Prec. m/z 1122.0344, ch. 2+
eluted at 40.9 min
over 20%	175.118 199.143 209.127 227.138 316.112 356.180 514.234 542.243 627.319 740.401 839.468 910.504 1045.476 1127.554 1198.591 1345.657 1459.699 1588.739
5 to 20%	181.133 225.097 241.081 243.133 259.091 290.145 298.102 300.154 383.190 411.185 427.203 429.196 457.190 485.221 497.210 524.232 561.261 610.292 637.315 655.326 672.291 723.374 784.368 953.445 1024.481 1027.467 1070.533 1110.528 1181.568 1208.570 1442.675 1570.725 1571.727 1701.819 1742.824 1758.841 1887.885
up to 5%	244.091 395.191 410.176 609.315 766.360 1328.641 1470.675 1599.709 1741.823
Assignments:
y(1)	175.118
a(2)	199.143
b(2)-18	209.127
int(SH)	225.097
b(2)	227.138
int(EE-18)	241.081
int(LE)	243.133
int(EN)	244.091
int(EE)	259.091
y(2)	290.145
int(EEG-18)	298.102
int(EGL)	300.154
int(EEG)	316.112
b(3)	356.180
y(3)-17	410.176
y(3)	427.203
int(LEEG)	429.196
b(4)	485.221
y(4)-17	497.210
y(4)	514.234
b(5)-18	524.232
b(5)	542.243
y(5)-17	610.292
y(5)	627.319
b(6)-18	637.315
b(6)	655.326
y(6)-17	723.374
y(6)	740.401
b(7)-18	766.360
b(7)	784.368
y(7)	839.468
y(8)	910.504
b(9)-18	1027.467
b(9)	1045.476
y(9)	1070.533
y(10)-17	1110.528
y(10)	1127.554
y(11)-17	1181.568
y(11)	1198.591
y(12)-17	1328.641
y(12)	1345.657
y(13)-17	1442.675
y(13)	1459.699
y(14)-18	1570.725
y(14)-17	1571.727
y(14)	1588.739
y(15)	1701.819
y(16)-17	1741.823
y(16)-17 13C	1742.824
y(16)	1758.841
y(17)	1887.885
Assignment: [Acetyl]-ALEEGLENFAGC[Carbamidomethyl]AVIISHDR, leaning, 80%
Precursor neutral mass: 2242.054 Da

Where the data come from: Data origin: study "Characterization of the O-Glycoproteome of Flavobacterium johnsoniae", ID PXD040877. The sample was obtained from Flavobacterium johnsoniae UW101. Recorded for this sample: strain: UW101; material: soluble fraction; extract: SDS-PAGE gel bands, trypsin digest. The digesting enzyme was trypsin. For these measurements the instrument was Orbitrap Fusion Lumos.